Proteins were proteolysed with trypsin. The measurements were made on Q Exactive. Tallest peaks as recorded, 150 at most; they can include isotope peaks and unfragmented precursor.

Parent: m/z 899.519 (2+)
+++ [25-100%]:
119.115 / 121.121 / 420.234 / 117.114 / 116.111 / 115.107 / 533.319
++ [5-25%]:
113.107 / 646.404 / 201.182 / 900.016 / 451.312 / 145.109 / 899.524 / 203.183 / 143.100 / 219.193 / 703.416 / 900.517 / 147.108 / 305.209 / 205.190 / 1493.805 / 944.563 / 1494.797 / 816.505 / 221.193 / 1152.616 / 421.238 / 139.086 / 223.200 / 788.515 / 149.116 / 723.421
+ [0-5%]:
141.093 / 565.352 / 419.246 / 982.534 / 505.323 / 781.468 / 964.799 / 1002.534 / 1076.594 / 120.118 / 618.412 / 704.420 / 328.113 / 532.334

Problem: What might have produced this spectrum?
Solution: (itraq8)-N(deam)IIGLQMGTNK(itraq8) (near certain)

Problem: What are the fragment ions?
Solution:
113.107  tag reporter
115.107  tag reporter
116.111  tag reporter
117.114  tag reporter
119.115  tag reporter
120.118  tag reporter
121.121  tag reporter
305.209  whole tag
420.234  b1
421.238  b1 13C
451.312  y1
505.323  a2
533.319  b2
565.352  y2
618.412  a3
646.404  b3
703.416  b4
704.420  b4 13C
723.421  y4
816.505  b5
944.563  b6
982.534  y6
1152.616  y8